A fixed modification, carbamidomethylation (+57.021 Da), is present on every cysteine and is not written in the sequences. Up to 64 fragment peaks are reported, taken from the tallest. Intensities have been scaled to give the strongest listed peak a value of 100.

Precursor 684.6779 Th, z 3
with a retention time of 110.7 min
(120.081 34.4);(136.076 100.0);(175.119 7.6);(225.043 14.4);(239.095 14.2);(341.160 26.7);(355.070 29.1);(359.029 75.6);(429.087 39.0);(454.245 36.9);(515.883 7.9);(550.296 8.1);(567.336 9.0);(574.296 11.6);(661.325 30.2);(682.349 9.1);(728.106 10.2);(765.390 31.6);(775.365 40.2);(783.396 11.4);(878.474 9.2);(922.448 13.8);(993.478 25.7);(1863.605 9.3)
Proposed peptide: (+26.02)-QWLIDTLYAFNSGNVER
Probability: 90%
Other candidates: none in contention
Modifications: an acetaldehyde adduct on the N-terminus | Calculated mass: 2051.0112 Da | Matched intensity: 67% | Cleavages seen: 11 of 16 | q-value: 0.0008 | Protein match: 26S proteasome non-ATPase regulatory subunit 13 (PSMD13, Q9UNM6) | Location: 231-247 | Organism: Homo sapiens
Annotated peaks:
* 120.08 = immonium F
* 136.08 = immonium Y
* 175.12 = y1
* 341.16 = b2
* 454.25 = b3
* 550.30 = b4-NH3
* 567.34 = b4
* 574.30 = y5
* 661.33 = y6
* 682.35 = b5
* 765.39 = b6-H2O
* 775.37 = y7
* 783.40 = b6
* 878.47 = b7-H2O
* 922.45 = y8
* 993.48 = y9

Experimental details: Species sampled: Homo sapiens. Sample conditions: strain: HCT116; material: cells; genotype: PSMD6-EGFP-3xFLAG knock-in (homozygous); treatment: formaldehyde cross-linking 0.2%; extract: anti-FLAG pull-down, FLAG peptide elution. Digestion: trypsin. How were the spectra acquired? On Q Exactive, using HCD.